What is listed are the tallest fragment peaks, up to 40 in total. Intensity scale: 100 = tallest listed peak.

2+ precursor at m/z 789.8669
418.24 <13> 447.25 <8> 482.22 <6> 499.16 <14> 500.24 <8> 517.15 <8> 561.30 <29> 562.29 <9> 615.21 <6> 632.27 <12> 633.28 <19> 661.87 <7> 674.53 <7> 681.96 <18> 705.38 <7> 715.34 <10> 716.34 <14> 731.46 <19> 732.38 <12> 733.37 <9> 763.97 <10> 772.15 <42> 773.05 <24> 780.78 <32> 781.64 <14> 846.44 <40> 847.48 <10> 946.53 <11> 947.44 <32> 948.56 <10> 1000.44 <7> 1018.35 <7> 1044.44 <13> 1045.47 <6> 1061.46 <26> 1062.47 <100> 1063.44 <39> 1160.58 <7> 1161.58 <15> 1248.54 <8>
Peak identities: 447.25: y4, 561.30: y5 +N, 674.53: y6 +I, 731.46: y7 +G, 846.44: y8 +N[Deamidated], 947.44: y9 +T, 1062.47: y10 +D, 1161.58: y11 +V, 1248.54: y12 +S, 681.96: y13++ +N, 418.24: b4, 517.15: b5 +V, 632.27: b6 +D, 1018.35: b10, 1044.44: y10-H2O, 499.16: b5-H2O, 615.21: b6-NH3, 715.34: b7-H2O, 716.34: b7-NH3, 1000.44: b10-H2O, 705.38: a7, 780.78: parent-H2O++, 562.29: y5 13C, 732.38: y7 13C, 847.48: y8 13C, 948.56: y9 13C, 1063.44: y10 13C
Leading candidate: TDNSVDTN[Deamidated]GINSNVK, strong, 90%
PTMs: deamidation on N8
Formula: C62H103N19O29
Theoretical neutral mass: 1577.7169 Da
Precursor neutral mass: 1577.719 Da
Stretches of unproven order: T1-D2, S12-K15

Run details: The study covers Bathymodiolus thermophilus and Bathymodiolus azoricus. Experimental condition: material: gill tissue. The digest was prepared with trypsin. Fragments were measured at unit resolution, so match them within 0.5 m/z.